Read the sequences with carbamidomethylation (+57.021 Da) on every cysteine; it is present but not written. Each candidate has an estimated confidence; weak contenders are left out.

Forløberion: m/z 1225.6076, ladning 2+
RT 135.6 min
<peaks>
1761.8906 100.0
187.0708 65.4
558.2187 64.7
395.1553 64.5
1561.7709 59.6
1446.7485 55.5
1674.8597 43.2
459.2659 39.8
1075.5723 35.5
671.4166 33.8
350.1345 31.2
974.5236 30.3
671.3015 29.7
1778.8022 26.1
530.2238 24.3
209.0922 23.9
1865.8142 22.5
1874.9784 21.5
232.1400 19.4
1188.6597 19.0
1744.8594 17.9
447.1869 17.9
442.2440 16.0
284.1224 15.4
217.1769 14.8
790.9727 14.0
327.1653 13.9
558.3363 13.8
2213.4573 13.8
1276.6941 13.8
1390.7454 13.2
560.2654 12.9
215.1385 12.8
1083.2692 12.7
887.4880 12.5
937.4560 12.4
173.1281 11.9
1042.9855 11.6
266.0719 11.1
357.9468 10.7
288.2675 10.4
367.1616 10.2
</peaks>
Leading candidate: EPGEYISLDGNSLTSTDLVNLGR
Conf.: confident, 99%
Lower-ranked matches: none in contention
Modifications: none
Calculated mass: 2449.1973 Da
Matched intensity: 78%
Bonds covered: 14 of 22
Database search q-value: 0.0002
Precursor neutral mass: 2449.201 Da
Annotated peaks: y17 (1761.89), internal-GE (187.07), b5-H2O (558.22), b4-H2O (395.16), y15 (1561.77), y14 (1446.75), y16 (1674.86), y4 (459.27), y10 (1075.57), y6 (671.42), internal-GEY (350.13), y9 (974.52), b6-H2O (671.30), b2-H2O (209.09), y18 (1874.98), y2 (232.14), y11 (1188.66), y17-NH3 (1744.86), internal-PGEY (447.19), y4-NH3 (442.24), b3 (284.12), y5 (558.34), internal-PGEYI (560.27), internal-LT (215.14), y8 (887.49)

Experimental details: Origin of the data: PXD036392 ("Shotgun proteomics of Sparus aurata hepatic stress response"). The analysed material came from Sparus aurata. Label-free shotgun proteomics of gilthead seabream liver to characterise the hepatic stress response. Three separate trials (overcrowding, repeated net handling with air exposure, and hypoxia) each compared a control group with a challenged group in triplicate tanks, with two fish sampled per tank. Digestion: trypsin. The mass spectrometer used for acquisition was Q Exactive.